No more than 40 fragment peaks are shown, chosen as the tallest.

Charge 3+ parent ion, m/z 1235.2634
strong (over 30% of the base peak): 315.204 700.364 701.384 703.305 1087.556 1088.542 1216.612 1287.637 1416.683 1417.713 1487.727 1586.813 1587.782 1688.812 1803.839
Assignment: VVDSNGKPVDLSDFIVTDDEAAEAESAEVEEKPAK
Posterior probability: 0.90
Modified residues: none; Calculated mass: 3702.7636 Da; Mass error: +1.3 ppm; Explained intensity: 64%; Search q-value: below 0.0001; Source protein: Trigger factor (tig, A0AAD3X5Z6); Order not fixed by the main ion series: V1-K7, P8-I15, V16-A21, S26-V29, E30-K32, P33-K35
Fragment ions: 315.204: y3; 701.384: y6; 1087.556: y10; 1216.612: y11; 1287.637: y12; 1416.683: y13; 1487.727: y14; 700.364: b7; 1586.813: b15

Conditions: Source species: Microbacterium sp. Conditions of this sample: strain: Viu2A. Protease for the digest: trypsin. Note that the instrument was Q Exactive HF.